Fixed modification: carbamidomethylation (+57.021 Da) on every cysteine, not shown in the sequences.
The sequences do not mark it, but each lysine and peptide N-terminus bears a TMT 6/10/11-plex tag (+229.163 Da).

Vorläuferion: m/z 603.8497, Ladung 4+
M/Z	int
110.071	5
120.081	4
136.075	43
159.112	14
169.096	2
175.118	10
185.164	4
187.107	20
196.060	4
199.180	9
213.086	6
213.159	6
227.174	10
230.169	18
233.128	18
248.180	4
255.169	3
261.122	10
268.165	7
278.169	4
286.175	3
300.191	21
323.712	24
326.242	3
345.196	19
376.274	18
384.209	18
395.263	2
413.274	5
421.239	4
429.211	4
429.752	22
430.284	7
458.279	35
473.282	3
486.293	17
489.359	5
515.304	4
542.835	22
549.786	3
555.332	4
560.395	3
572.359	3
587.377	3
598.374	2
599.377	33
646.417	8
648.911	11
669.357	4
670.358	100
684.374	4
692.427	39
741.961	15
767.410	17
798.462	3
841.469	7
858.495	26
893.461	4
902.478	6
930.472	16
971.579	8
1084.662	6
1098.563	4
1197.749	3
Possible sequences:
  DLPDPYVSVLLLPDKNR [99%]
Monoisotopic mass: 2411.3830 Da; Error: -5.5 ppm; Share of listed intensity explained: 86%; Bond coverage: 14 of 16; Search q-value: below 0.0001; Protein match: Extended synaptotagmin-1 (Esyt1, Q3U7R1); Residues: 992-1008; Observed mass: 2411.370 Da; Order taken from the database: P13-D14, K15-N16
Assignments:
670.358: b4+
136.075: Imm-Y
692.427: y10++
458.279: b2+
599.377: y8++
858.495: y5+
323.712: y3++
429.752: y5++
542.835: y7++
300.191: int SVL
187.107: int VS
345.196: b1+
233.128: int PY-CO
230.169: cleaved tag
767.410: b5+
486.293: y6++
930.472: b6+
741.961: y11++
159.112: int VS-CO
648.911: y9++
227.174: int LL
261.122: int PY
175.118: y1+
199.180: int LL-CO
971.579: y6+
646.417: y3+
268.165: int VSV-H2O
430.284: a2+
841.469: y5-NH3+
1084.662: y7+
902.478: a6+
213.086: int PD
213.159: int VL
413.274: int SVLL
421.239: y5-NH3++
555.332: b3+
1098.563: b8-H2O+
185.164: int VL-CO
286.175: int VSV
1197.749: y8+
326.242: int VLL
169.096: int VS-H2O

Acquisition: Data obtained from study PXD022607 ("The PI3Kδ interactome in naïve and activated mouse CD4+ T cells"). Sample origin: Mus musculus. Recorded for this sample: material: CD4+ T cell blasts; extract: streptavidin affinity purification; mixed: p110δ-AviTag vs control pull-down, unstimulated vs TCR-stimulated. Digestion of the proteins employed trypsin. MS2 spectra: HCD, acquired on Q Exactive Plus.